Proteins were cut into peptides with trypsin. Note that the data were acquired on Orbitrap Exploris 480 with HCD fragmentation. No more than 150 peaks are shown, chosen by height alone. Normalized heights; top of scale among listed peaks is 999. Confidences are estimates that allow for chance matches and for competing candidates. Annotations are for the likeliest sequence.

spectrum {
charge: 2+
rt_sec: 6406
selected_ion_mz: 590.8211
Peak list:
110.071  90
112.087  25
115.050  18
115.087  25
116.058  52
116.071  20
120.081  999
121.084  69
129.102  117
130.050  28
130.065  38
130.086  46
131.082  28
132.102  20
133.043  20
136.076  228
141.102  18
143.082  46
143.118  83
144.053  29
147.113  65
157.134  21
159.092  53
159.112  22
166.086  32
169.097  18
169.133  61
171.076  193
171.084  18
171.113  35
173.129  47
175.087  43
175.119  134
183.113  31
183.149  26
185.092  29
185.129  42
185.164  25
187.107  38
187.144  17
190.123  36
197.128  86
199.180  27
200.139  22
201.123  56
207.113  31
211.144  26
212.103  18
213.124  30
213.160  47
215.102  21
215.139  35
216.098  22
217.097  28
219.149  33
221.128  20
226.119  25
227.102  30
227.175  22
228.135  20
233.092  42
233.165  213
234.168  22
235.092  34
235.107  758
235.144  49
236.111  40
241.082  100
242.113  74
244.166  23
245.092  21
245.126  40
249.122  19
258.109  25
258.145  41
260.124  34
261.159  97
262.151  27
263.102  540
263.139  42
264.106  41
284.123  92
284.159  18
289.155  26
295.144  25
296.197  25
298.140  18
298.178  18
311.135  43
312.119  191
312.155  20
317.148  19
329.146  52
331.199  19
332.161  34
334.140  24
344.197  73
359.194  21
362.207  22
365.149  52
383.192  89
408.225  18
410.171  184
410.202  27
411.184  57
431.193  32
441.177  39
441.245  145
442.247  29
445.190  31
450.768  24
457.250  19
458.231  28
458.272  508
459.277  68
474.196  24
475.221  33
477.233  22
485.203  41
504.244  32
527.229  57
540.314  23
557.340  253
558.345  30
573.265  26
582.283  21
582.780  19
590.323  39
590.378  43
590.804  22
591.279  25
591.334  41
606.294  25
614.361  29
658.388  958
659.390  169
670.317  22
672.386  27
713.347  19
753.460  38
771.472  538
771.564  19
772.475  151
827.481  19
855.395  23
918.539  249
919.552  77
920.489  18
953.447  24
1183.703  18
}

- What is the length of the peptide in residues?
  Peptide length = 10 residues.

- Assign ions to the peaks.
  112.087 -> immonium R-NH3, 120.081 -> immonium F, 121.084 -> immonium F isotope, 159.112 -> int VS-CO, 169.097 -> int VS-H2O, 169.133 -> int VP-CO, 173.129 -> int TV-CO, 175.119 -> y1, 183.113 -> int TV-H2O, 187.107 -> int VS, 187.144 -> int LT-CO, 197.128 -> int VP, 201.123 -> int TV, 215.139 -> int LT, 233.165 -> int FL-CO, 234.168 -> int FL-CO isotope, 235.107 -> a2, 236.111 -> a2 isotope, 245.092 -> b2-H2O, 245.126 -> y2-NH3, 261.159 -> int FL, 262.151 -> y2, 263.102 -> b2, 264.106 -> b2 isotope, 284.159 -> int PVS, 295.144 -> int FF, 296.197 -> int VPV, 298.178 -> int TVP, 344.197 -> int FLT-H2O, 362.207 -> int FLT, 408.225 -> int FFL, 410.171 -> b3, 441.245 -> y4-NH3, 442.247 -> y4-NH3 isotope, 450.768 -> y8-H2O++, 458.272 -> y4, 459.277 -> y4 isotope, 540.314 -> y5-NH3, 557.340 -> y5, 558.345 -> y5 isotope, 606.294 -> b5-H2O, 658.388 -> y6, 659.390 -> y6 isotope, 753.460 -> y7-H2O, 771.472 -> y7, 772.475 -> y7 isotope, 918.539 -> y8

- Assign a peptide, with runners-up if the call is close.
  DFFLTVPVSR, probability 0.99

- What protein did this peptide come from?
  Retinol-binding protein 3 (RBP3, P12661), residues 275 to 284.

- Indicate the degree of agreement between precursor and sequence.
  The error is -1.0 ppm, given a calculated m/z of 590.8217.

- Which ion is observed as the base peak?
  Identity of m/z 120.081: immonium F - the immonium ion of phenylalanine.